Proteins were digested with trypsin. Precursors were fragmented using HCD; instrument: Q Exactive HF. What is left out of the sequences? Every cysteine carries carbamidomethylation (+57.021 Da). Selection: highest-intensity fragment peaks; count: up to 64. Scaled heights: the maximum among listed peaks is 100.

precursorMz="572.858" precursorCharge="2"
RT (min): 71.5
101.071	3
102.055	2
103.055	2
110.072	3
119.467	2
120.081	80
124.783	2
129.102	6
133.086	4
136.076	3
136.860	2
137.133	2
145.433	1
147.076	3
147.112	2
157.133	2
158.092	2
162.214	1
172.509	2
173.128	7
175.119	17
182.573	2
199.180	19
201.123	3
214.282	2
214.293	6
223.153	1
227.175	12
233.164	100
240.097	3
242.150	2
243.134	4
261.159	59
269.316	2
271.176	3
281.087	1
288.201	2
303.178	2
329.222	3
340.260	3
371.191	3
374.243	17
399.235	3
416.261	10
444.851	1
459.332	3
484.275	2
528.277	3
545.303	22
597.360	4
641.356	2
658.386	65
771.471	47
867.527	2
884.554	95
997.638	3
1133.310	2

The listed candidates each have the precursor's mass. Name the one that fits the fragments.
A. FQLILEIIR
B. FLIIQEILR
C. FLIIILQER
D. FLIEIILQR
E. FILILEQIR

Select E (FILILEQIR). How many b and y ions does each candidate match? 3 for A, 8 for B, 8 for C, 8 for D and 10 for E.

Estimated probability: 0.99
Matched peaks: 175.119 -> y1; 288.201 -> y2; 416.261 -> y3; 545.303 -> y4; 658.386 -> y5; 771.471 -> y6; 884.554 -> y7; 997.638 -> y8; 261.159 -> b2; 374.243 -> b3; 158.092 -> y1-NH3; 271.176 -> y2-NH3; 399.235 -> y3-NH3; 528.277 -> y4-NH3; 641.356 -> y5-NH3; 867.527 -> y7-NH3; 233.164 -> a2; 199.180 -> internal IL-CO; 227.175 -> internal IL; 242.150 -> internal QI; 243.134 -> internal LE; 340.260 -> internal ILI; 371.191 -> internal LEQ; 484.275 -> internal ILEQ; 101.071 -> immonium Q; 102.055 -> immonium E; 120.081 -> immonium F